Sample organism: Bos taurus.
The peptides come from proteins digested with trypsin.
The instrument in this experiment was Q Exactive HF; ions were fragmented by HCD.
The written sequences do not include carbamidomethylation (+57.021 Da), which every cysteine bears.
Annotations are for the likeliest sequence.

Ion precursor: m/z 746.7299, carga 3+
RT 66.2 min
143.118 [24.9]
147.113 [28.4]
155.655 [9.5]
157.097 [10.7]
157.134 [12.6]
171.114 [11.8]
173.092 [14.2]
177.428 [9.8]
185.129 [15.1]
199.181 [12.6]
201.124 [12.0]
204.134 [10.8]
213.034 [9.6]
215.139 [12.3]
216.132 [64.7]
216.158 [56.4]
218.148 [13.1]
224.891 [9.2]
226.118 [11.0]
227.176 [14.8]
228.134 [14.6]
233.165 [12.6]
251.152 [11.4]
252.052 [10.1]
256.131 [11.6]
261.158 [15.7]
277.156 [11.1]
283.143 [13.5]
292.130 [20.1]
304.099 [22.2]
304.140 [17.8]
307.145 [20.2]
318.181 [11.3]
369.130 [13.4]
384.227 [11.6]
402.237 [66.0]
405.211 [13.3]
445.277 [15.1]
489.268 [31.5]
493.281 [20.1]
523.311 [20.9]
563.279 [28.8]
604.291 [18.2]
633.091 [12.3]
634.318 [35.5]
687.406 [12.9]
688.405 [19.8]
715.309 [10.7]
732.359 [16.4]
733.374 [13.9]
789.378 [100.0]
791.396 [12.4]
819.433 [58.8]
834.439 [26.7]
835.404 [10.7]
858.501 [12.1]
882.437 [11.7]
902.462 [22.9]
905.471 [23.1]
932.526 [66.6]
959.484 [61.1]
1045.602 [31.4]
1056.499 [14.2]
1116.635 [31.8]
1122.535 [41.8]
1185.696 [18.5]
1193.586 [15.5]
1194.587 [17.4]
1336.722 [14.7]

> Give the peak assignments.
147.113 y1 +K, 204.134 y2 +G, 402.237 y4 +PT, 489.268 y5 +S, 604.291 y6 +D, 732.359 y7 +Q, 789.378 y8 +G, 902.462 y9 +I, 959.484 y10 +G, 1122.535 y11 +Y, 1193.586 y12 +A, 227.176 b2 +LI, 493.281 b4 +HE, 819.433 b8, 932.526 b9 +L, 1045.602 b10 +L, 523.311 b10++, 1116.635 b11 +A, 1336.722 b13 +YG, 384.227 y4-H2O, 199.181 a2, 143.118 int GI-CO, 157.134 int AL-CO, 171.114 int GI, 185.129 int AL, 228.134 int GIG, 251.152 int IH, 256.131 int PSA, 292.130 int AYG, 1194.587 y12 M+1

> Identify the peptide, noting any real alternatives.
LIHEPSAALLAYGIGQDSPTGK
How sure: near certain

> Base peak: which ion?
m/z 789.378 is due to y8, that is, the last 8 residues (GQDSPTGK), charge 1+.